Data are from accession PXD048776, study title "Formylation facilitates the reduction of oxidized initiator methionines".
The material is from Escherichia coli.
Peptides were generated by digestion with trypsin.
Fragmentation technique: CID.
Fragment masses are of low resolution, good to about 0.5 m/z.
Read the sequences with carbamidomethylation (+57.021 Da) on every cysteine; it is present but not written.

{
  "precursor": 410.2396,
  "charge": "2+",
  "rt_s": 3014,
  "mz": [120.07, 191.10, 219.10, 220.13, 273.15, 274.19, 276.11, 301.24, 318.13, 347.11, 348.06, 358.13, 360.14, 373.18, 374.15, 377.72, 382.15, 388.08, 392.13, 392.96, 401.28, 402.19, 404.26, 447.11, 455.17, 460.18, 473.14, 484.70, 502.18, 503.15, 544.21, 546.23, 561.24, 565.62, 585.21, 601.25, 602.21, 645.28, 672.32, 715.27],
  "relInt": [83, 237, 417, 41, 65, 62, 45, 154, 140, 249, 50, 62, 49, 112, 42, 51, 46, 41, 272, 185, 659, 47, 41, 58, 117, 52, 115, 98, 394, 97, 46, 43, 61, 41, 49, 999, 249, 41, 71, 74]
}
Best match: FAVEVVR
Reliability: high, 99%
Could also be: none in contention
Theoretical neutral mass: 818.4650 Da; Precursor error: -0.5 ppm; Bond coverage: 6 of 6; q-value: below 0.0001; Protein: 2,4-dienoyl-CoA reductase [(2E)-enoyl-CoA-producing] (fadH, P42593); Protein positions: 194-200; Organism: Escherichia coli; Observed mass: 818.465 Da
Peak labels:
191.10	a(2)
219.10	b(2)
301.24	y(5) 2+
318.13	b(3)
373.18	y(3)
401.28	precursor-H2O 2+
447.11	b(4)
502.18	y(4)
503.15	y(4) iso1
546.23	b(5)
601.25	y(5)
602.21	y(5) iso1
645.28	b(6)
672.32	y(6)